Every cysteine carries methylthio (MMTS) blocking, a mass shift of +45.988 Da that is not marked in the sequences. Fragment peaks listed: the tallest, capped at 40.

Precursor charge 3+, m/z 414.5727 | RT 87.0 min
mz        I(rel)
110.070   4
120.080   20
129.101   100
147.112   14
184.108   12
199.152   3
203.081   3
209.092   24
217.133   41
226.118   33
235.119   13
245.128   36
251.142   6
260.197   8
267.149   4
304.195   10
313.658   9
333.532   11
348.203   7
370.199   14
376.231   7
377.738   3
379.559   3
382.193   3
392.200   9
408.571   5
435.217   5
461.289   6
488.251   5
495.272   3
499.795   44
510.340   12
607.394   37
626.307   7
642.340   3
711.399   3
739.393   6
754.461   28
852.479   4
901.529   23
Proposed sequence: DKPFFPHLIK
Confidence: 99%
Modified residues: none
Elemental formula: C62H92N14O13
Precursor mass error: -0.4 ppm
Explained intensity: 83%
Bonds covered: 9 of 9
Protein: Nucleoside diphosphate kinase (HPBE_LOCUS6223, A0A183FHH5)
Protein positions: 86-95
Species: Heligmosomoides polygyrus
Order not shown by the fragments: none
Fragment assignments: y1 147.112 | y2 260.197 | y4 510.340 | y5 607.394 | y6 754.461 | y6(2+) 377.738 | y7 901.529 | y8(2+) 499.795 | y8(3+) 333.532 | y9(3+) 376.231 | b4 488.251 | b7(2+) 435.217 | y1-H2O 129.101 | b2-H2O 226.118 | precursor-H2O(3+) 408.571 | int. PF-CO 217.133 | int. PH 235.119 | int. PF 245.128 | int. PHL 348.203 | int. PFF 392.200 | int. PHLI 461.289 | int. FPHL 495.272 | int. PFFPH 626.307 | int. PFFPHL 739.393 | Imm-H 110.070 | Imm-F 120.080

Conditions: Sample organism: Heligmosomoides polygyrus bakeri. Conditions of this sample: material: excretory-secretory products; time: L4 stage (6 days post infection). The protease used was trypsin. Tandem mass spectra were obtained on LTQ Orbitrap Elite.